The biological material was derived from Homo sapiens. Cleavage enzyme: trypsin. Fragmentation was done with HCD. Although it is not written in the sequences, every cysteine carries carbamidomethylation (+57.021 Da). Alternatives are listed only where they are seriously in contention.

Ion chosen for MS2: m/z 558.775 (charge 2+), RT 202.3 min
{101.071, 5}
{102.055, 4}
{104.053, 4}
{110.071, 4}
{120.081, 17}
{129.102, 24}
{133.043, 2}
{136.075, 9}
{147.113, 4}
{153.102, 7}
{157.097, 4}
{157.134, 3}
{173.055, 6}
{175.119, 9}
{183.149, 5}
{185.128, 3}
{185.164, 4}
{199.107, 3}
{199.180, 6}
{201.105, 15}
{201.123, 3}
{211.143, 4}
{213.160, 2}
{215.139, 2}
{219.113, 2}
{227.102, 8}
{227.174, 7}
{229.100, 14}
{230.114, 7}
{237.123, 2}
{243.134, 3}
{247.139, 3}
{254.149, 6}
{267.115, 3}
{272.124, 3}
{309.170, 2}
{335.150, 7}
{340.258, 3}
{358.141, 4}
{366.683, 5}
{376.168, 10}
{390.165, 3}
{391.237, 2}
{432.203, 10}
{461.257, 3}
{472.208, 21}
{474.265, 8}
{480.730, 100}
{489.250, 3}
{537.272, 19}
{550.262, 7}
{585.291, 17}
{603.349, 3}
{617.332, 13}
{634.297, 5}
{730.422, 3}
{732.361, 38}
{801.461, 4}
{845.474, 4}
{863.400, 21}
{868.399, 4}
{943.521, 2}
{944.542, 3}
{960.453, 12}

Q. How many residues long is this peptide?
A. Number of residues: 8.

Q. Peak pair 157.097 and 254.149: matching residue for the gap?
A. The spacing of 97.052 matches proline (P), whose residue mass is 97.053.

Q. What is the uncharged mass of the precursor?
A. It comes to 1115.535 Da, via (m/z − 1.00728) × 2.

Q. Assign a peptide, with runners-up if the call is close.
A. (+43.01)-LPMFLHCR
Confidence in the match: 0.99
Competing matches: none in contention

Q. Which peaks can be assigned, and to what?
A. 104.053 [imm. M]; 110.071 [imm. H]; 120.081 [imm. F]; 129.102 [a1]; 133.043 [imm. C(cam)]; 157.097 [b1]; 175.119 [y1]; 201.105 [int(PM-28)]; 229.100 [int(PM)]; 254.149 [b2]; 335.150 [y2]; 366.683 [y5^2]; 376.168 [int(PMF)]; 432.203 [y6^2]; 472.208 [y3]; 480.730 [y7^2]; 489.250 [int(PMFL)]; 550.262 [p-17^2]; 585.291 [y4]; 732.361 [y5]; 863.400 [y6]; 960.453 [y7]

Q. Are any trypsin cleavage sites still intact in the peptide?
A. Missed cleavages: none.

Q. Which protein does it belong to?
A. Deoxyribonuclease TATDN1 (TATDN1, Q6P1N9), residues 144 to 151.